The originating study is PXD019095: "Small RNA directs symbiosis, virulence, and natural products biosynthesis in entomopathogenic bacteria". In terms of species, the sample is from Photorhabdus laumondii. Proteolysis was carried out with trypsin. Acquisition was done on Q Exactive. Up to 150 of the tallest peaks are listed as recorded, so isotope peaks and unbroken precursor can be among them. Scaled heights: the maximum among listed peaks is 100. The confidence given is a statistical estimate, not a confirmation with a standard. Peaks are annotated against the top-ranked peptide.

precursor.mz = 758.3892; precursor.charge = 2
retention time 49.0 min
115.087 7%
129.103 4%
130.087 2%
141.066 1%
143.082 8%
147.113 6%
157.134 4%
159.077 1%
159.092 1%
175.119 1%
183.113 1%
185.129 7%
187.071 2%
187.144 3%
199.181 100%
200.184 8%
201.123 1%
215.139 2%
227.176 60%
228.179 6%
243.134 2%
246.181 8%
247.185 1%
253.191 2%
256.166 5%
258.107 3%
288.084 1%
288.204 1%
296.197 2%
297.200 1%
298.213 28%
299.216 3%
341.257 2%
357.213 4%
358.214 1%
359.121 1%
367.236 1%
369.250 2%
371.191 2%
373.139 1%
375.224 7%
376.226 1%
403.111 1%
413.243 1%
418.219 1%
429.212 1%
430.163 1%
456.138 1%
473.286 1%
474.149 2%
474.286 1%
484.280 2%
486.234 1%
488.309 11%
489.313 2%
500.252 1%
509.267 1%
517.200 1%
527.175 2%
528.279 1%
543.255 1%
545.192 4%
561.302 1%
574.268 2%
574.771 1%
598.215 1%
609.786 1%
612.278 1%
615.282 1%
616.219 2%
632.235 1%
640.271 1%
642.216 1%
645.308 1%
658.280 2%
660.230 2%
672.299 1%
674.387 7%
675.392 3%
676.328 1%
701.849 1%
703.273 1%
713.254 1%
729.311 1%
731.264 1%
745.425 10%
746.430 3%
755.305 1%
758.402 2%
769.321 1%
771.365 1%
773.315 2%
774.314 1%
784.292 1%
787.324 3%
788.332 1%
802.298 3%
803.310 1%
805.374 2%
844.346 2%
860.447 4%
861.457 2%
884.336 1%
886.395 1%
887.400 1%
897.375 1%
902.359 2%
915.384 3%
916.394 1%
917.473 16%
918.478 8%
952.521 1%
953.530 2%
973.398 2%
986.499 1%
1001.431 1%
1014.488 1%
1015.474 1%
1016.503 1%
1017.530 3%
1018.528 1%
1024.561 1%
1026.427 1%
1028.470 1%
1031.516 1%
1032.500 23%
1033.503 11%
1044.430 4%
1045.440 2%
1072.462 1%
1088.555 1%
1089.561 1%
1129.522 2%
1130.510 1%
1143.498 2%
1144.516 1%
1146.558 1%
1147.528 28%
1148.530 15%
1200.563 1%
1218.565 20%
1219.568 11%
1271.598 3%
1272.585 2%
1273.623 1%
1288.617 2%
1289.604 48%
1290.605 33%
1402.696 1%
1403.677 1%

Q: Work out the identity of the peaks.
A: 115.087 (internal AA-CO), 129.103 (y1-H2O), 130.087 (y1-NH3), 143.082 (internal AA), 147.113 (y1), 157.134 (internal IA-CO), 159.077 (internal AD-CO), 159.092 (Imm-W), 185.129 (internal IA), 187.071 (internal AD), 199.181 (a2), 200.184 (a2 isotope), 215.139 (internal LE-CO), 227.176 (b2), 228.179 (b2 isotope), 243.134 (internal LE), 246.181 (y2), 247.185 (y2 isotope), 256.166 (internal IAA), 258.107 (internal AAD), 288.084 (internal DN[Deamidated]G), 298.213 (b3), 299.216 (b3 isotope), 341.257 (a4), 357.213 (y3-H2O), 358.214 (y3-H2O isotope), 359.121 (internal ADN[Deamidated]G), 369.250 (b4), 371.191 (internal IAAD), 373.139 (internal AADN[Deamidated]), 375.224 (y3), 376.226 (y3 isotope), 403.111 (internal DN[Deamidated]GD), 429.212 (internal WLE), 484.280 (b5), 486.234 (internal DAWL), 488.309 (y4), 489.313 (y4 isotope), 500.252 (internal AWLE), 528.279 (internal WLEV), 574.268 (y10++), 574.771 (y10++ isotope), 609.786 (y11++), 645.308 (y12++), 674.387 (y5), 675.392 (y5 isotope), 701.849 (y13++), 745.425 (y6), 746.430 (y6 isotope), 860.447 (y7), 861.457 (y7 isotope), 917.473 (y8), 918.478 (y8 isotope), 1014.488 (y9-H2O), 1015.474 (y9-NH3), 1028.470 (b10), 1032.500 (y9), 1033.503 (y9 isotope), 1129.522 (y10-H2O), 1130.510 (y10-NH3), 1147.528 (y10), 1148.530 (y10 isotope), 1200.563 (y11-H2O), 1218.565 (y11), 1219.568 (y11 isotope), 1271.598 (y12-H2O), 1272.585 (y12-NH3), 1289.604 (y12), 1290.605 (y12 isotope), 1402.696 (y13), 1403.677 (y13 isotope)

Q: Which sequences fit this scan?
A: IIAADN[Deamidated]GDAWLEVK
Match confidence: high

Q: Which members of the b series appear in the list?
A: b2, b3, b4, b5 and b10.

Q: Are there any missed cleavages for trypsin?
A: None were missed.

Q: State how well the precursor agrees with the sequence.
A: Theoretical m/z = 758.3881, thus error = +1.4 ppm.

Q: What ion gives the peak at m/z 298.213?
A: Assignment for m/z 298.213: b3, i.e. the first 3 residues (IIA), charge 1+.